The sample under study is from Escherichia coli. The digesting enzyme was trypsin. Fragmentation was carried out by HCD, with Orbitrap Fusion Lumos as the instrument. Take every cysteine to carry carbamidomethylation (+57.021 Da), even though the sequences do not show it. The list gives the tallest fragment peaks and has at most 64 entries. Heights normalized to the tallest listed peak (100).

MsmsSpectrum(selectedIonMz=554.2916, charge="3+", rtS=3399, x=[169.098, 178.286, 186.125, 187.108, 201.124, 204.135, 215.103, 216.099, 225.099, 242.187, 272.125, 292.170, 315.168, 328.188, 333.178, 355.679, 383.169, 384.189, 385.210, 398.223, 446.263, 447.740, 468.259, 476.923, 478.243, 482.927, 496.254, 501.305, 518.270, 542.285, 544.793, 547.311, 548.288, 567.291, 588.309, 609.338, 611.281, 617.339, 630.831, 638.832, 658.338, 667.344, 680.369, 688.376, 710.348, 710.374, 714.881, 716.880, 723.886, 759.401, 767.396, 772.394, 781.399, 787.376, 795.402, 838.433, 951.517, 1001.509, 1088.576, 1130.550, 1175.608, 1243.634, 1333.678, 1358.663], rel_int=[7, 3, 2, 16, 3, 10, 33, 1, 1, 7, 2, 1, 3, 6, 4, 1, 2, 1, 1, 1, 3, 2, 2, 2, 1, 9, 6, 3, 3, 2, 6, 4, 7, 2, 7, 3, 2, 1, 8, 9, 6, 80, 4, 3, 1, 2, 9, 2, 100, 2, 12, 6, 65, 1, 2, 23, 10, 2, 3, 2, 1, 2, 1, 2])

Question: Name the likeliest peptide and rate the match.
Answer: VDIGTSHIAGYTLEGK
ID confidence: 0.99

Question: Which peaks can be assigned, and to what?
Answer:
| m/z | ion |
|---|---|
| 186.13 | y2-H2O |
| 187.11 | a2 |
| 204.14 | y2 |
| 215.10 | b2 |
| 225.10 | int SH |
| 315.17 | y3-H2O |
| 328.19 | b3 |
| 333.18 | y3 |
| 355.68 | b7²⁺ |
| 383.17 | int GTSH |
| 385.21 | b4 |
| 446.26 | y4 |
| 447.74 | b9²⁺ |
| 482.93 | y14³⁺ |
| 544.79 | y10²⁺ |
| 547.31 | y5 |
| 548.29 | precursor-H2O³⁺ |
| 588.31 | y11²⁺ |
| 638.83 | y12²⁺ |
| 658.34 | y13-H2O²⁺ |
| 667.34 | y13²⁺ |
| 710.35 | b7 |
| 710.37 | y6 |
| 714.88 | y14-H2O²⁺ |
| 723.89 | y14²⁺ |
| 767.40 | y7 |
| 772.39 | y15-H2O²⁺ |
| 781.40 | y15²⁺ |
| 838.43 | y8 |
| 951.52 | y9 |
| 1088.58 | y10 |
| 1175.61 | y11 |
| 1333.68 | y13 |